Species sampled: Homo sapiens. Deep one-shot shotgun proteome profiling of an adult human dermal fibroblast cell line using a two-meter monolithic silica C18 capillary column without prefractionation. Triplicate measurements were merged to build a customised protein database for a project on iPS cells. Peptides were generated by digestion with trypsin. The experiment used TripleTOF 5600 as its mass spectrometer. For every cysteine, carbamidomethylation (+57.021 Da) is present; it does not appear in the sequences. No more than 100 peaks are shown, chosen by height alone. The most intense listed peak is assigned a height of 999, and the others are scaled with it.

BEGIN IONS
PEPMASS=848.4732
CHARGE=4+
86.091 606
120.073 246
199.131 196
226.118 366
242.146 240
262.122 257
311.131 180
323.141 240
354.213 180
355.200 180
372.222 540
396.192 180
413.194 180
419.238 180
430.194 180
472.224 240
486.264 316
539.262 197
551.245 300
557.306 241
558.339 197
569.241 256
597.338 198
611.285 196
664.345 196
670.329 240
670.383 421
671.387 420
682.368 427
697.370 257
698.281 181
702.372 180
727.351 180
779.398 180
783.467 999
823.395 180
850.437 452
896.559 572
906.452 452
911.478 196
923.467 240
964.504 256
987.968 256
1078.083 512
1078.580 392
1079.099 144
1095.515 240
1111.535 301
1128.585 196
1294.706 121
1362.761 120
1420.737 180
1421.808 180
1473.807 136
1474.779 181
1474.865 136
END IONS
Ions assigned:
372.222,y3
486.264,y4
557.306,y5
670.383,y6
783.467,y7
896.559,y8
242.146,b2
923.467,b9
354.213,y3-H2O
355.200,y3-NH3
906.452,b9-NH3
Leading candidate: LQPPSGTELPAFNPIVHPSAITQVLLLANPQK [90%]
Formula: C156H252N40O44; Monoisotopic mass: 3389.8711 Da; Mass error: -2.2 ppm; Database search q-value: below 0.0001; Neutral mass: 3389.864 Da; Residues the ladder does not order: L1-Q2, P3-L9, P10-V24, P30-K32